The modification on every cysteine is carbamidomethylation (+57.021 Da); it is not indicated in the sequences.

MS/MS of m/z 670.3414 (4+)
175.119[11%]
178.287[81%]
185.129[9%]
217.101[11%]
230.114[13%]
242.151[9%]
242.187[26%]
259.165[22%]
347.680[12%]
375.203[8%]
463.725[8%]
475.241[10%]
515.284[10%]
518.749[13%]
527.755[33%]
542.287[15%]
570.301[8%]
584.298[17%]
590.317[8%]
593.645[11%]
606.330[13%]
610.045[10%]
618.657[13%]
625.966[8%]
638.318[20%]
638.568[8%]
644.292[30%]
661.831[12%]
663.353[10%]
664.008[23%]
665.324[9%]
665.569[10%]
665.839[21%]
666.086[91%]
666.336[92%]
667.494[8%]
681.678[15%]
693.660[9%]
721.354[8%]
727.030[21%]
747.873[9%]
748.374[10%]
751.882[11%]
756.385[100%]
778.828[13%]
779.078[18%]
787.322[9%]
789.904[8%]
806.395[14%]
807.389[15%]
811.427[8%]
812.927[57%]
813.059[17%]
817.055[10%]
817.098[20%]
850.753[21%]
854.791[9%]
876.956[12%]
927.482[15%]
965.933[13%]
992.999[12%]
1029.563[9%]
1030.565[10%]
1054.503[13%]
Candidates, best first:
#1 KLEEHGMTQLGENHDITLDVSRR (99%)
Modified residues: none | Molecular formula: C111H184N36O39S | Monoisotopic mass: 2677.3242 Da | Intensity explained: 64% | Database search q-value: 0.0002 | Order not shown by the fragments: H5-G6, G11-E12, H14-D19, V20-R22
Fragment ions:
* 175.119 = y1
* 230.114 = TQ internal
* 242.151 = QL internal
* 242.187 = b2
* 259.165 = y4 2+
* 347.680 = b6 2+
* 463.725 = b8 2+
* 518.749 = b9-H2O 2+
* 527.755 = b9 2+
* 542.287 = y14 3+
* 584.298 = b10 2+
* 606.330 = y10 2+
* 610.045 = y21 4+
* 618.657 = y16 3+
* 638.318 = y22 4+
* 638.568 = y22 4+ M+1
* 663.353 = y11 2+
* 665.839 = precursor-H2O 4+
* 666.086 = precursor-NH3 4+
* 666.336 = precursor-NH3 4+ M+1
* 721.354 = b19 3+
* 727.030 = y19 3+
* 747.873 = y13-NH3 2+
* 748.374 = y13-NH3 2+ M+1
* 756.385 = y13 2+
* 807.389 = b7-H2O
* 812.927 = y14 2+
* 813.059 = y21 3+
* 850.753 = y22 3+
* 876.956 = y15 2+
* 927.482 = y16 2+
* 992.999 = y17 2+
* 1054.503 = b9

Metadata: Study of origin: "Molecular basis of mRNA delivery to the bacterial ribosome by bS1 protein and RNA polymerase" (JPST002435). The sample material stems from Escherichia coli. The sample: fraction: peptide SEC fraction 8. For digestion, trypsin was used. For these measurements the instrument was Orbitrap Fusion Lumos and fragmentation was done by HCD.